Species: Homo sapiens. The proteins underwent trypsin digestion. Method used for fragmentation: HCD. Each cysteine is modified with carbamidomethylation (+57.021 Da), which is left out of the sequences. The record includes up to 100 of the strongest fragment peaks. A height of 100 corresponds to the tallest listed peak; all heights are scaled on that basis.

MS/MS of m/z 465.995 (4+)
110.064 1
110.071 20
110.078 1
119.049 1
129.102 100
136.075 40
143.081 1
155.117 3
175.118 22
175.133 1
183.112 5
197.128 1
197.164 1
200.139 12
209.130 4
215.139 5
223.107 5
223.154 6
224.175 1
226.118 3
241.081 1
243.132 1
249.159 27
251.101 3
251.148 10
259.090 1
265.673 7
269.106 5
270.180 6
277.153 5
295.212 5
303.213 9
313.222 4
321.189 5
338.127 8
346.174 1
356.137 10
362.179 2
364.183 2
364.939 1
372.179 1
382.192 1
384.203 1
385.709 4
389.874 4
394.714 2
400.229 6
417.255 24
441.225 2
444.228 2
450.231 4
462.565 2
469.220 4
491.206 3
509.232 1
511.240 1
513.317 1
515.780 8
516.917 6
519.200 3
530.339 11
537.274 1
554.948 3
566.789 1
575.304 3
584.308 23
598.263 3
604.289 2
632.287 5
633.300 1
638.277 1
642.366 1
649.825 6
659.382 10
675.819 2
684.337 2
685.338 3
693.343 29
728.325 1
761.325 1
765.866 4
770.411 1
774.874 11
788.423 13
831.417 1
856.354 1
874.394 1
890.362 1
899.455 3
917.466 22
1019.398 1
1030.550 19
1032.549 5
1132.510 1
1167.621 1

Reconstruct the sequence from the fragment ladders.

Given a precursor m/z of 465.995 and a charge of 4+, the neutral mass equals 1859.951 Da.

y ions in order from the C-terminus, measured from water plus a proton (19.018):
y1 175.118: +156.100 = R
y2 303.213: +128.095 = K
y3 417.255: +114.042 = N
y4 530.339: +113.084 = L/I
y5 659.382: +129.043 = E
y6 788.423: +129.041 = E
y7 917.466: +129.043 = E
y8 1030.550: +113.084 = L/I
Subtract the last y ion from the whole peptide (MH+): 830.41 = an open gap

Reading the b ions from the N-terminus, with a proton (1.007) as the start:
b2 200.139: +199.132 = a gap that could be A + K
b3 313.222: +113.083 = L/I
b ion 831.417: +518.195 = an open gap

These singly charged ions give only part of the sequence: [gap 199.132]L[gap 518.195]LEEELNKR. I and L are not distinguished.

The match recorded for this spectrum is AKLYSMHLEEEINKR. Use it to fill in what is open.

Gap 199.132 -> AK (199.132)
Gap 518.195 -> YSMH (518.195)
Its calculated mass is 1859.956 Da, and the precursor gives 1859.951.

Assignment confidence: firm
Peak assignments: 110.071 [immonium H], 136.075 [immonium Y], 175.118 [y1], 183.112 [b2-NH3], 200.139 [b2], 209.130 [y3 2+], 215.139 [internal LE-CO], 223.107 [internal YS-CO], 223.154 [internal HL-CO], 241.081 [internal EE-H2O], 243.132 [internal LE], 249.159 [internal LY-CO], 251.101 [internal YS], 251.148 [internal HL], 259.090 [internal EE], 265.673 [y4 2+], 269.106 [internal MH], 277.153 [internal LY], 295.212 [b3-H2O], 303.213 [y2], 313.222 [b3], 321.189 [y5-H2O 2+], 338.127 [internal SMH-H2O], 346.174 [internal LYS-H2O], 356.137 [internal SMH], 364.183 [internal LYS], 382.192 [internal MHL], 385.709 [y6-H2O 2+], 389.874 [y9 3+], 394.714 [y6 2+], 400.229 [y3-NH3], 417.255 [y3], 450.231 [y7-H2O 2+], 462.565 [y11 3+], 469.220 [internal SMHL], 509.232 [internal HLEE], 513.317 [y4-NH3], 515.780 [y8 2+], 516.917 [y12 3+], 519.200 [internal YSMH], 530.339 [y4], 537.274 [b9 2+], 575.304 [y9-H2O 2+], 584.308 [y9 2+], 649.825 [y10 2+], 659.382 [y5], 684.337 [y11-H2O 2+], 693.343 [y11 2+], 765.866 [y12-H2O 2+], 770.411 [y6-H2O], 774.874 [y12 2+], 788.423 [y6], 831.417 [b7], 899.455 [y7-H2O], 917.466 [y7], 1030.550 [y8]